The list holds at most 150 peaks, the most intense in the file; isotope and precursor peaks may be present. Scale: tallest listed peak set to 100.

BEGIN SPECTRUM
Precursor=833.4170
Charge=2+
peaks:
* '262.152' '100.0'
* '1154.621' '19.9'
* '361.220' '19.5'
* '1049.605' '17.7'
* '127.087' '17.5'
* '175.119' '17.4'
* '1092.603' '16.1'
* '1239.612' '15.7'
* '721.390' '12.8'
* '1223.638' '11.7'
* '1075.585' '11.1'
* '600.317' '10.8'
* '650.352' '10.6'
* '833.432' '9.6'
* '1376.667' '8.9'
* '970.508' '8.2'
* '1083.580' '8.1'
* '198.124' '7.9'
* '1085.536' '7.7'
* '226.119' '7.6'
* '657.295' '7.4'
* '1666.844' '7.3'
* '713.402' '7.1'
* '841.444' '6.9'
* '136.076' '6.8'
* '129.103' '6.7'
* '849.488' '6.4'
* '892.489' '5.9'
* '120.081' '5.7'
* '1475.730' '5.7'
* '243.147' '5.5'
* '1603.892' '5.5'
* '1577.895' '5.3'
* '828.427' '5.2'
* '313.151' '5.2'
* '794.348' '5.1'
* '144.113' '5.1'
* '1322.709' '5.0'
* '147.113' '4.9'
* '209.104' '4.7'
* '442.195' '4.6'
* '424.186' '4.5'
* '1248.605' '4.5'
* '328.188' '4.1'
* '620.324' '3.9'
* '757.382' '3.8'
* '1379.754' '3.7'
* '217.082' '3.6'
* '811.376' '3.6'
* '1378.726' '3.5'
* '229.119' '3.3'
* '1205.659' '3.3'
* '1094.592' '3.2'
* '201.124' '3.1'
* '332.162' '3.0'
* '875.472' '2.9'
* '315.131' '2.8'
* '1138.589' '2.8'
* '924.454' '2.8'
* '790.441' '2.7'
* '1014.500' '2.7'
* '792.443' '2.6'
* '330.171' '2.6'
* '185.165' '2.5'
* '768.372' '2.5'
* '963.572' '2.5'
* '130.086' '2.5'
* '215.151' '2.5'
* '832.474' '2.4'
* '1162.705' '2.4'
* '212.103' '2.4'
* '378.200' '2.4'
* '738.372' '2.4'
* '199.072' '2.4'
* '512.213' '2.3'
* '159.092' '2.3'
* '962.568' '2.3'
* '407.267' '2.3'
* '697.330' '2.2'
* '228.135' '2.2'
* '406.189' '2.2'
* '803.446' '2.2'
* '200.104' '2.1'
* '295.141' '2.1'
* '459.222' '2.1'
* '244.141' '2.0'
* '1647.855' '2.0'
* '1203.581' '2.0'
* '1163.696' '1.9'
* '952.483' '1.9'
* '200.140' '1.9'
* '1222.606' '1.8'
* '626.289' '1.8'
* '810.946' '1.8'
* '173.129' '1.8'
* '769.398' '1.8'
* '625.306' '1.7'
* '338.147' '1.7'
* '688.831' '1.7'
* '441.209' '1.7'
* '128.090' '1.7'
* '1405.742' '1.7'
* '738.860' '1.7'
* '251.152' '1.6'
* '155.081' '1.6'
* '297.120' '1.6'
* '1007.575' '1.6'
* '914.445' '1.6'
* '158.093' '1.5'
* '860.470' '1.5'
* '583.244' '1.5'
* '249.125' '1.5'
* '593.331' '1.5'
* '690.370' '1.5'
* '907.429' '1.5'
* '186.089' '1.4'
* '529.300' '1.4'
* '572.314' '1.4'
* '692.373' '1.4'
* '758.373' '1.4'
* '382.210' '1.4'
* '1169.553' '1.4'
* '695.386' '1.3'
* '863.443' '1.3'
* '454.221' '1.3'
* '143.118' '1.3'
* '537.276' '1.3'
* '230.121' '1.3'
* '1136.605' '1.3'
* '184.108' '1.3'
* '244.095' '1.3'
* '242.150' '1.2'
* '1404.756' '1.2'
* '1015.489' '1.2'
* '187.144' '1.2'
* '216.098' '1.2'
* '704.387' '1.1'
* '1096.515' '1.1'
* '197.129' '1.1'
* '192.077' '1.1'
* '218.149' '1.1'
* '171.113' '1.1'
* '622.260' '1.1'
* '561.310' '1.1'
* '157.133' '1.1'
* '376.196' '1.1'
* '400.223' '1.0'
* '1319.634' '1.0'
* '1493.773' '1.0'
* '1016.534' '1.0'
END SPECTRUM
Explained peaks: 120.081 imm. F | 158.093 y1-17 | 175.119 y1 | 244.141 y2-18 | 249.125 b2 | 262.152 y2 | 332.162 b3-18 | 361.220 y3 | 512.213 y4 | 583.244 y5 | 600.317 b5 | 695.386 b6-18 | 713.402 b6 | 952.483 b8-18 | 970.508 b8 | 1083.580 b9 | 1136.605 b10-18 | 1154.621 b10 | 1203.581 y10
Rank 1: FTTIHIQELAC[+47.9847]VSR
Match probability: 0.90
Next best: none
Mass error: +0.1 ppm | Matched intensity: 32% | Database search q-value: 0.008 | Residues whose order the peaks leave open: F1-T2, T3-I4, Q7-E8

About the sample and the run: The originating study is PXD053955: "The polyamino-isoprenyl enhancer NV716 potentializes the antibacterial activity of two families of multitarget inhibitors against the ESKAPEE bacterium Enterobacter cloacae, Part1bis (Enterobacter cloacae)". This one is from Enterobacter cloacae. Sample conditions: strain: ATCC 23355; material: cell lysate; extract: streptavidin enrichment of click-labelled proteins. Digest: trypsin. Mass spectrometer used: Q Exactive Plus. Multiply charged fragments may be listed at their singly charged m/z, since the data were charge-deconvoluted.